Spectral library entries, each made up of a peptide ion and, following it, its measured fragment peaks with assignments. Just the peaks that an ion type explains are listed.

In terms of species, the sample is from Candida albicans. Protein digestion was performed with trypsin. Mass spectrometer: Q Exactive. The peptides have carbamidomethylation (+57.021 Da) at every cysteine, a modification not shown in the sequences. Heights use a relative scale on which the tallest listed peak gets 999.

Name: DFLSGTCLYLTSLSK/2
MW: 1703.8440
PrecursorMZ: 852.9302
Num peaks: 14
120.078 999 F immonium
129.102 380 y1-H2O
136.076 412 Y immonium
147.112 150 y1
201.123 217 int(LS)
215.138 170 int(LT)
234.144 134 y2
235.107 815 a2
263.102 564 b2
434.261 210 y4
535.311 215 y5
811.454 233 y7
1084.578 201 y9
1329.670 440 y12
Certainty: 0.99

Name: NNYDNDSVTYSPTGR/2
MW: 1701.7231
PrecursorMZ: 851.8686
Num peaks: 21
136.075 132 Y immonium
175.119 85 y1
201.099 41 a2
212.067 157 b2-NH3
229.093 377 b2
232.140 73 y2
375.131 109 b3-NH3
392.157 109 b3
413.215 56 y4-NH3
430.240 440 y4
490.159 73 b4-NH3
517.273 614 y5
680.340 303 y6
781.386 999 y7
806.256 87 b7-NH3
880.461 288 y8
967.482 502 y9
1082.511 374 y10
1196.555 371 y11
1311.578 428 y12
1474.654 175 y13
Certainty: 0.99

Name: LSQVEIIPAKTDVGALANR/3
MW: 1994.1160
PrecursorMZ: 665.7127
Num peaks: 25
200.139 45 int(AK)
201.124 27 b2
215.140 25 int(EI-CO)
216.098 40 int(SQ)
229.118 50 int(VE)
243.135 32 int(EI)
297.193 32 int(PAK)
311.172 59 b3-H2O
329.183 29 b3
342.202 45 y7-NH3++
444.212 27 int(SQVE)
513.270 31 int(PAKTD)
522.792 65 y10++
544.326 31 y5
558.310 26 y11++
601.341 130 y6
700.408 130 y7
815.435 116 y8
833.983 41 y16++
916.486 250 y9
1044.587 32 y10
1115.616 41 y11
1212.669 999 y12
1325.757 126 y13
1567.896 81 y15
Certainty: 0.99